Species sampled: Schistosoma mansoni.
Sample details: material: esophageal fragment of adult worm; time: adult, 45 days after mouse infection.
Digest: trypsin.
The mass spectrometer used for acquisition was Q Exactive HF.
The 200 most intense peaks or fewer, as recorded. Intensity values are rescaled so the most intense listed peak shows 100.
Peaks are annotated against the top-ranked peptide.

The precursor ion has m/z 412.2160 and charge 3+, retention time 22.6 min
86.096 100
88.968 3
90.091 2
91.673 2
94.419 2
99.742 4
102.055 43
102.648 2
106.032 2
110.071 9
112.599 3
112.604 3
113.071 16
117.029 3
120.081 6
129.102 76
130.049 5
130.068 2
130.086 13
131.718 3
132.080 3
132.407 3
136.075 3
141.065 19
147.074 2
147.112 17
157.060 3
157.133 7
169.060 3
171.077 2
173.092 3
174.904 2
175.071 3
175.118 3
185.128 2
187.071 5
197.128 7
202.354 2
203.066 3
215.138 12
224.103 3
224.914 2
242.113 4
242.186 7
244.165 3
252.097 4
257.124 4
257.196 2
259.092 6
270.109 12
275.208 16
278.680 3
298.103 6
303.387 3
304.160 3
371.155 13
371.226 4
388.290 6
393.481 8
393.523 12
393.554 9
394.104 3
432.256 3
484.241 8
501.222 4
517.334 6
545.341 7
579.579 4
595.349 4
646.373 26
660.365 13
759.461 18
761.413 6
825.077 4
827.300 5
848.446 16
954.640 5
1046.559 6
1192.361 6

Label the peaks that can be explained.
86.096: imm(L/I), 102.055: imm(E), 157.133: a2, 175.118: y1, 185.128: b2, 304.160: y2, 371.226: internal LKE, 432.256: y3, 545.341: y4, 660.365: y5, 761.413: y6, 848.446: y7

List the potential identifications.
LADSSTDLKER, 0.90

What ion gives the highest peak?
m/z 86.096 is labelled imm(L/I), which refers to the immonium ion of leucine or isoleucine.

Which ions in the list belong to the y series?
y1, y2, y3, y4, y5, y6 and y7.

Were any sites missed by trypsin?
1 left uncut: after K9.

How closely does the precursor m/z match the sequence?
m/z (calc) = 412.2140; error = +4.9 ppm.